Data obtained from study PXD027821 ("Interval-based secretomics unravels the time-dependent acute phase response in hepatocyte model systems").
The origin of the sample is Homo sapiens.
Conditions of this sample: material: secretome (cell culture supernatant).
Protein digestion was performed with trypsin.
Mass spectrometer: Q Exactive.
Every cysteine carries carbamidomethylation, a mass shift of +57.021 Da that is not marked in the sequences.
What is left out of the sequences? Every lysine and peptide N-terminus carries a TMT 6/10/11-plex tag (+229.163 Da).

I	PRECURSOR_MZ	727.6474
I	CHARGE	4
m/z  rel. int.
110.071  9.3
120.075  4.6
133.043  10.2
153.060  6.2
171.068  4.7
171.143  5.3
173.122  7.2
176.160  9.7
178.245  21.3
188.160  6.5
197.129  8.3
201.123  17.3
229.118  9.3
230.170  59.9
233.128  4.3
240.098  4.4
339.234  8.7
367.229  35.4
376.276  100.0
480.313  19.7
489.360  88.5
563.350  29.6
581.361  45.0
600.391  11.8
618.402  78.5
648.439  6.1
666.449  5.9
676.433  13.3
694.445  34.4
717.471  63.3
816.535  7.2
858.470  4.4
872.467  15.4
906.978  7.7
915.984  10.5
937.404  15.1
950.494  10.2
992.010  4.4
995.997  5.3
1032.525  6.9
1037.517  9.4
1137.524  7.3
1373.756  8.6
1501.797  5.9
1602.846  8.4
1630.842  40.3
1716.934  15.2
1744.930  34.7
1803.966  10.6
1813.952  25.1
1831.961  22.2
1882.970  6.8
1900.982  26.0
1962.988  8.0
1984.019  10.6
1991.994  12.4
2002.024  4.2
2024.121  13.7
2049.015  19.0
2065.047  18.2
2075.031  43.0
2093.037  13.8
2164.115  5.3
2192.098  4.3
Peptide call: HLTIPYFRDEELSCTVVELK
Estimated confidence: 99%
Not ruled out: n/a
Calculated mass: 2906.5618 Da
Matched intensity: 63%
Bond coverage: 14 of 19
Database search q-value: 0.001
Source protein: Alpha-1-antichymotrypsin (SERPINA3, P01011)
Position in protein: 248-267
Protein's organism: Homo sapiens
Neutral mass: 2906.560 Da
Residues whose order the peaks leave open: P5-E10
Labelled peaks: 376.276: y1 | 489.360: y2 | 618.402: y3 | 717.471: y4 | 230.170: intact tag | 581.361: b3 | 1630.842: b11 | 367.229: b1 | 694.445: b4 | 563.350: b3-H2O | 480.313: b2 | 201.123: internal LS | 872.467: b12(2+) | 676.433: b4-H2O | 600.391: y3-H2O | 915.984: b13(2+) | 133.043: imm C(cam) | 1037.517: b15-H2O(2+) | 110.071: imm H | 229.118: internal VE | 339.234: a1 | 1602.846: a11 | 906.978: b13-H2O(2+) | 816.535: y5 | 1501.797: b10 | 666.449: a4 | 995.997: b14(2+)